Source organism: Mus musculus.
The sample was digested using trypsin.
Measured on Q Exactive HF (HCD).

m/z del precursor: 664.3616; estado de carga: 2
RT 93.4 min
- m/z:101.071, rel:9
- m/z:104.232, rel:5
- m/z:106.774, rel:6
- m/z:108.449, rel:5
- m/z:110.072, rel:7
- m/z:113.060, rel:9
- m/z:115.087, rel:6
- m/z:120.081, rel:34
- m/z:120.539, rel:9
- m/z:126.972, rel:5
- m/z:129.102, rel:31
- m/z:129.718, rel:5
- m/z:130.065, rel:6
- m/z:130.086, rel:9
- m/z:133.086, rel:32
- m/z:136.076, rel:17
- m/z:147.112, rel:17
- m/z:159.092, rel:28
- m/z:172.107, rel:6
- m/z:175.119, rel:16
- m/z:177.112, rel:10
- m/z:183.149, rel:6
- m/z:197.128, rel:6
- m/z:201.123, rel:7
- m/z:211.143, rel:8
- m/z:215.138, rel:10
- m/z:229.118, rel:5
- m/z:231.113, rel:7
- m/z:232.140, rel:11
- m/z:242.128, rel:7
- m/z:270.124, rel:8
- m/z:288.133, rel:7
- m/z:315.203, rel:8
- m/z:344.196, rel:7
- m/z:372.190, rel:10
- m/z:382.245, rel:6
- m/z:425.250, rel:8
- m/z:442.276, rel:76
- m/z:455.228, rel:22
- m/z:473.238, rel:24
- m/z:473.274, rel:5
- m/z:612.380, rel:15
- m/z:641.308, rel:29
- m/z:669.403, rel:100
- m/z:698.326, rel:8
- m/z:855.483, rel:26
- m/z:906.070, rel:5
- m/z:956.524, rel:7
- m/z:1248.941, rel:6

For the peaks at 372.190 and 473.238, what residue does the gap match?
Measured gap 101.048 versus residue mass 101.048: a match to threonine (T).

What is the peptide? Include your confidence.
[-17.0265]-QFLTWGGIPLGR [0.99]

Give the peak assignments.
y1 175.119, y2 232.140, y4 442.276, y6 612.380, y7 669.403, y8 855.483, y9 956.524, b3 372.190, b4 473.238, y4-NH3 425.250, b4-H2O 455.228, b5-H2O 641.308, b6-H2O 698.326, a2 231.113, a3 344.196, internal IP-CO 183.149, internal LT-H2O 197.128, internal IP 211.143, internal LT 215.138, internal TW-H2O 270.124, internal TW 288.133, imm Q 101.071, imm F 120.081, imm W 159.092